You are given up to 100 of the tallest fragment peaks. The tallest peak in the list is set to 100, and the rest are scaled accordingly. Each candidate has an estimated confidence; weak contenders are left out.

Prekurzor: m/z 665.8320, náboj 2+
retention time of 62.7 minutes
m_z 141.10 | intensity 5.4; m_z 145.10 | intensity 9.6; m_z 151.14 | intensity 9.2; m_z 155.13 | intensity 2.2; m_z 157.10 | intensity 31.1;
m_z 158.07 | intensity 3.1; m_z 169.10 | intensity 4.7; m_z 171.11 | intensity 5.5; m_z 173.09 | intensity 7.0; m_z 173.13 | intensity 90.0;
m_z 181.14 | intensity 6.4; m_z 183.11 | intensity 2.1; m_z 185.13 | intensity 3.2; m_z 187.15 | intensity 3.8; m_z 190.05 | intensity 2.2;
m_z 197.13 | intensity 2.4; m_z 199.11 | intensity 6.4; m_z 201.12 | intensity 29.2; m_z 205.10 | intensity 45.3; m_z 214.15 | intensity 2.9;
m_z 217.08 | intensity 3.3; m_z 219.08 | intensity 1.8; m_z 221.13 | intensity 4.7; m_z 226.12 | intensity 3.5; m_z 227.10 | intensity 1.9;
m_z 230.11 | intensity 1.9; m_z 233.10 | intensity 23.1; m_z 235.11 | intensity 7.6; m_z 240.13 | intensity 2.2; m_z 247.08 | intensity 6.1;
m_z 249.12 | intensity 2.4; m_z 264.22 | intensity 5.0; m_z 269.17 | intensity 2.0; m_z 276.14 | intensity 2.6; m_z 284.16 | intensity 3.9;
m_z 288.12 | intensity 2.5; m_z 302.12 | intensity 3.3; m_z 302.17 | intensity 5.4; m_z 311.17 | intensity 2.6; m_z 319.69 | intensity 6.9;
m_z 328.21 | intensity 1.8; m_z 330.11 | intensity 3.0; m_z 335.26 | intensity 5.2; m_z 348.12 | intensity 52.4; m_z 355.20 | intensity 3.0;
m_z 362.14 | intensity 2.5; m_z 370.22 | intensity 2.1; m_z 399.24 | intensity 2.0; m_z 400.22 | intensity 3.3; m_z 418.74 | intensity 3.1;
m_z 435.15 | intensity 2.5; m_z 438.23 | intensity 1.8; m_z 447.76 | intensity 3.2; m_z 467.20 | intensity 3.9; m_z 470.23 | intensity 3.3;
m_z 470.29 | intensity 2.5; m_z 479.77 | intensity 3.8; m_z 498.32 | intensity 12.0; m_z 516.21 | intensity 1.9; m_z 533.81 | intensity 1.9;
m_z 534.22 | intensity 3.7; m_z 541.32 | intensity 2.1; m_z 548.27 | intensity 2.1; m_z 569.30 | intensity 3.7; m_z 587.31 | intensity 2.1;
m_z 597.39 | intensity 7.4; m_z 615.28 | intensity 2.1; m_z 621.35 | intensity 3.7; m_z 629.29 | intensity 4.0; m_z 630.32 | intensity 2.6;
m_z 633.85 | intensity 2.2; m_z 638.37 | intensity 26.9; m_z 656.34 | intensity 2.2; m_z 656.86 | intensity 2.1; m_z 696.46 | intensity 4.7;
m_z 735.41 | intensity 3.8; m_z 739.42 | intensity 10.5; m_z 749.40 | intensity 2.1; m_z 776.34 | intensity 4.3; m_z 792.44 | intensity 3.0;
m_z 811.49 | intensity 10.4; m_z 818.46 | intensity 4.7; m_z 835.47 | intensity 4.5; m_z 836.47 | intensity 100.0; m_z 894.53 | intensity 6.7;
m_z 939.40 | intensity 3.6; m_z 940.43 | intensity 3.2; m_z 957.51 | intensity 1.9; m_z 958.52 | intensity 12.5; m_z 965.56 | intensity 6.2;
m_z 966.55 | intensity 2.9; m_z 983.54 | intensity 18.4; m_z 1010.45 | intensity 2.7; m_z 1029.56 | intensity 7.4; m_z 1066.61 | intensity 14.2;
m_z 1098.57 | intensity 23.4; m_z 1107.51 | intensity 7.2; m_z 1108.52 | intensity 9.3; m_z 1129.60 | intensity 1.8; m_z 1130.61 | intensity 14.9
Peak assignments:
y1+ +R[+6.0201]: 181.14
y2+ +F: 328.21
y3+ +A: 399.24
y5+ +AA: 541.32
y6+ +P: 638.37
y6++: 319.69
y7+ +T: 739.42
y7++: 370.22
y8+ +P: 836.47
y8++: 418.74
y9+ +F: 983.54
y10+ +D: 1098.57
b2+ +TM: 233.10
b3+ +D: 348.12
y6-NH3+: 621.35
y6-NH3++: 311.17
y8-H2O+: 818.46
b3-H2O+: 330.11
a2+: 205.10
int(PA-CO): 141.10
int(PA): 169.10
int(PT-CO): 171.11
int(PT): 199.11
int(MD-CO): 219.08
int(PAA): 240.13
int(MD): 247.08
int(PTPAA): 438.23
Top candidate: TMDFPTPAAAFR[+6.0201]
Match confidence: 99%
PTMs: a heavy SILAC label on R12 | Elemental formula: C54[13C]6H89N15O17S | Bond coverage: 9 of 11 | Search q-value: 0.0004 | Source protein: NFU1 iron-sulfur cluster scaffold homolog, mitochondrial (NFU1, Q9UMS0) | Position in protein: 85-96 | Species: Homo sapiens | Order not fixed by the main ion series: T1-M2

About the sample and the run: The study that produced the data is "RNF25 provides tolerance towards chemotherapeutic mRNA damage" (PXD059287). The material is from Homo sapiens. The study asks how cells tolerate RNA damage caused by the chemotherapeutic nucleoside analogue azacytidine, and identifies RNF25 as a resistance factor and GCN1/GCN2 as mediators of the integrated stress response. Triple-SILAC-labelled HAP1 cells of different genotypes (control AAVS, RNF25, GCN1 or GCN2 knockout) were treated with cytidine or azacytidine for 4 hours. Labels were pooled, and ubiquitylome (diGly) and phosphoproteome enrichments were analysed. Digestion: trypsin. For these measurements the instrument was Q Exactive Plus and fragmentation was done by HCD.